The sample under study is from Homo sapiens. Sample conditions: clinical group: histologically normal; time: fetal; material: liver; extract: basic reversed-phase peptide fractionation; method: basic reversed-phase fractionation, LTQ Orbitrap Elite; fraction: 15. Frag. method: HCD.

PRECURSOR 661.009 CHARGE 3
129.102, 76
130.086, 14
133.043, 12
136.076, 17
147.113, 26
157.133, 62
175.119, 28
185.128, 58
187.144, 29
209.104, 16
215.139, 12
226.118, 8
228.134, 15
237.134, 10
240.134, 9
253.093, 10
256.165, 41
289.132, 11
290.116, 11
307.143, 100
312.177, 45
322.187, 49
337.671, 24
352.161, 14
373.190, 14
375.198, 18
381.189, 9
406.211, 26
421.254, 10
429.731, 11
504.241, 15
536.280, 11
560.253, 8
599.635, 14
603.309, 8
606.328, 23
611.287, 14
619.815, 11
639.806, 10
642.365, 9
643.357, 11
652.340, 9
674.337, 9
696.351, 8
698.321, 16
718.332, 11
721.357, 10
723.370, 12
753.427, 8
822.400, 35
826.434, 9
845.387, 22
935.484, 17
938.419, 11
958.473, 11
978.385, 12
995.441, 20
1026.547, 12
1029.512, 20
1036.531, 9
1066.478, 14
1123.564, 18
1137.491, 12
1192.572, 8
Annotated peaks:
mz,ion
147.113,y_1 +K
307.143,y_2 +C[Carbamidomethyl]
406.211,y_3 +V
606.328,y_5 +SL
721.357,y_6 +D
822.400,y_7 +T
935.484,y_8 +L
1036.531,y_9 +T
1123.564,y_10 +S
723.370,y_13 2+ +HGK
599.635,y_16 3+ +HVD
185.128,b_2 +IA
322.187,b_3 +H
421.254,b_4 +V
536.280,b_5 +D
429.731,b_8 2+ +HGK
129.102,y_1-H2O
130.086,y_1-NH3
289.132,y_2-H2O
290.116,y_2-NH3
1029.512,b_10-NH3
157.133,a_2
187.144,int(TL-CO)
209.104,int(AH)
215.139,int(TL)
237.134,int(HV)
253.093,int(DH)
352.161,int(HVD)
373.190,int(LVC[Carbamidomethyl])
133.043,Imm-C(cam)
Top candidate: IAHVDHGKSTLTDSLVC[Carbamidomethyl]K
Certainty: 0.99
Theoretical neutral mass: 1980.0099 Da
Explained intensity: 60%
Observed mass: 1980.005 Da
Stretches of unproven order: I1-A2, H6-K8, S14-L15